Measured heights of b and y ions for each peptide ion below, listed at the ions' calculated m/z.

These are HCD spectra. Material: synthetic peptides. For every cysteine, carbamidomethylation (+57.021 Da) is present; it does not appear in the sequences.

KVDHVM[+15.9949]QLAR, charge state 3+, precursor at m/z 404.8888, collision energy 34
(175.1190 100) <y1>,
(240.6319 4) <b4²⁺>,
(246.1561 13) <y2>,
(343.1976 3) <b3>,
(359.2401 14) <y3>,
(435.7343 10) <y7²⁺>,
(480.2565 13) <b4>,
(487.2987 26) <y4>,
(493.2478 11) <y8²⁺>,
(634.3341 13) <y5>,
(733.4025 7) <y6>

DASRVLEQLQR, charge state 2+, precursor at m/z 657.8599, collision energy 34
(175.1190 41) <y1>,
(187.0713 12) <b2>,
(274.1034 3) <b3>,
(303.1775 5) <y2>,
(386.2034 1) <b7²⁺>,
(416.2616 4) <y3>,
(430.2045 8) <b4>,
(450.2327 2) <b8²⁺>,
(506.7747 1) <b9²⁺>,
(521.3118 2) <y8²⁺>,
(529.2729 3) <b5>,
(544.3202 16) <y4>,
(564.8278 5) <y9²⁺>,
(570.8040 1) <b10²⁺>,
(600.3464 100) <y10²⁺>,
(642.3569 5) <b6>,
(673.3628 11) <y5>,
(771.3995 13) <b7>,
(786.4468 15) <y6>,
(885.5153 12) <y7>,
(899.4581 9) <b8>,
(1012.5422 6) <b9>,
(1140.6007 6) <b10>

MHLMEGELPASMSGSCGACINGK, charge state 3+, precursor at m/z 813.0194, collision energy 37
(147.1128 17) <y1>,
(204.1343 41) <y2>,
(269.1067 87) <b2>,
(318.1772 55) <y3>,
(382.1907 100) <b3>,
(431.2613 37) <y4>,
(513.2312 22) <b4>,
(591.2919 29) <y5>,
(642.2738 31) <b5>,
(699.2953 28) <b6>,
(719.3505 48) <y7>,
(828.3379 87) <b7>,
(941.4219 91) <b8>,
(1023.4346 20) <y10>,
(1110.4667 27) <y11>

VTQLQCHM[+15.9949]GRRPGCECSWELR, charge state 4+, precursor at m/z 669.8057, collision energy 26
(175.1190 7) <y1>,
(201.1234 27) <b2>,
(288.2030 13) <y2>,
(329.1819 5) <b3>,
(442.2660 4) <b4>,
(649.6226 4) <y15³⁺>,
(702.9661 14) <y16³⁺>,
(725.3217 3) <y11²⁺>,
(745.6523 44) <y17³⁺>,
(783.3470 70) <y18³⁺>,
(797.0066 4) <b19³⁺>,
(826.0331 100) <y19³⁺>,
(831.8830 5) <y13²⁺>,
(849.3927 3) <b14²⁺>,
(859.7157 49) <y20³⁺>

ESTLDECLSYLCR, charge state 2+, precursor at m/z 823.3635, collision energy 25
(175.1190 10) <y1>,
(217.0819 4) <b2>,
(318.1296 18) <b3>,
(335.1496 29) <y2>,
(431.2137 6) <b4>,
(448.2337 32) <y3>,
(486.2255 1) <y7²⁺>,
(546.2406 10) <b5>,
(608.2603 2) <y9²⁺>,
(611.2970 38) <y4>,
(664.8023 7) <y10²⁺>,
(675.2832 5) <b6>,
(698.3290 87) <y5>,
(715.3262 14) <y11²⁺>,
(758.8422 2) <y12²⁺>,
(811.4131 38) <y6>,
(835.3138 5) <b7>,
(948.3979 6) <b8>,
(971.4437 61) <y7>,
(1035.4299 4) <b9>,
(1100.4863 53) <y8>,
(1198.4933 4) <b10>,
(1215.5133 100) <y9>,
(1311.5773 2) <b11>,
(1328.5973 21) <y10>,
(1429.6450 8) <y11>,
(1471.6079 1) <b12>

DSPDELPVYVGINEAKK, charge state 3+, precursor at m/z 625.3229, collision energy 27
(147.1128 10) <y1>,
(203.0663 29) <b2>,
(275.2078 3) <y2>,
(346.2449 3) <y3>,
(351.7109 3) <y6²⁺>,
(380.2216 8) <y7²⁺>,
(429.7558 16) <y8²⁺>,
(475.2875 3) <y4>,
(511.2875 16) <y9²⁺>,
(544.1885 3) <b5>,
(560.8217 4) <y10²⁺>,
(589.3304 15) <y5>,
(609.3481 77) <y11²⁺>,
(665.8901 34) <y12²⁺>,
(702.4145 11) <y6>,
(730.4114 29) <y13²⁺>,
(759.4359 77) <y7>,
(787.9249 48) <y14²⁺>,
(836.4512 100) <y15²⁺>,
(858.5043 29) <y8>,
(1021.5677 24) <y9>,
(1120.6361 6) <y10>,
(1217.6888 40) <y11>

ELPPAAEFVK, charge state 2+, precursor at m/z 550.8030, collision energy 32
(147.1128 5) <y1>,
(243.1339 4) <b2>,
(246.1812 1) <y2>,
(381.2133 21) <y7²⁺>,
(393.2496 2) <y3>,
(429.7396 100) <y8²⁺>,
(522.2922 2) <y4>,
(593.3293 3) <y5>,
(664.3665 5) <y6>,
(761.4192 32) <y7>,
(858.4720 25) <y8>

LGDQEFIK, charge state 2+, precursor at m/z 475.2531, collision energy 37
(147.1128 84) <y1>,
(171.1128 45) <b2>,
(260.1969 59) <y2>,
(286.1397 16) <b3>,
(332.6869 1) <y5²⁺>,
(390.2003 4) <y6²⁺>,
(407.2653 76) <y3>,
(414.1983 6) <b4>,
(536.3079 29) <y4>,
(664.3665 28) <y5>,
(690.3093 9) <b6>,
(779.3934 24) <y6>,
(836.4149 100) <y7>

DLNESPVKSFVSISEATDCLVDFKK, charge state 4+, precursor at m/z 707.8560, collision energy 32
(147.1128 25) <y1>,
(229.1183 75) <b2>,
(275.2078 23) <y2>,
(343.1612 26) <b3>,
(422.2762 53) <y3>,
(455.2468 10) <y7²⁺>,
(472.2038 15) <b4>,
(512.7603 16) <y8²⁺>,
(537.3031 64) <y4>,
(559.2358 6) <b5>,
(563.2841 27) <y9²⁺>,
(598.8026 45) <y10²⁺>,
(636.3715 36) <y5>,
(663.3239 27) <y11²⁺>,
(706.8400 100) <y12²⁺>,
(708.8721 17) <b13²⁺>,
(749.4556 25) <y6>,
(757.3961 21) <y20³⁺>,
(763.3820 27) <y13²⁺>,
(786.4067 21) <y21³⁺>,
(806.8980 77) <y14²⁺>,
(856.4322 50) <y15²⁺>,
(867.4352 31) <y23³⁺>,
(883.4520 7) <b8>,
(909.4863 45) <y7>,
(970.4840 28) <b9>,
(973.4824 14) <y17²⁺>,
(1024.5132 48) <y8>,
(1037.5299 14) <y18²⁺>,
(1040.4806 19) <b19²⁺>,
(1117.5524 20) <b10>,
(1125.5609 75) <y9>,
(1135.5905 12) <y20²⁺>,
(1196.5980 58) <y10>,
(1216.6208 5) <b11>,
(1325.6406 18) <y11>,
(1412.6726 44) <y12>

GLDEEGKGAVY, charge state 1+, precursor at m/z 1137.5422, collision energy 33
(171.1128 5) <b2>,
(286.1397 27) <b3>,
(415.1823 27) <b4>,
(537.3031 30) <y5>,
(544.2249 24) <b5>,
(594.3246 42) <y6>,
(601.2464 13) <b6>,
(723.3672 11) <y7>,
(729.3414 24) <b7>,
(786.3629 63) <b8>,
(852.4098 8) <y8>,
(857.4000 100) <b9>,
(956.4683 61) <b10>,
(967.4367 6) <y9>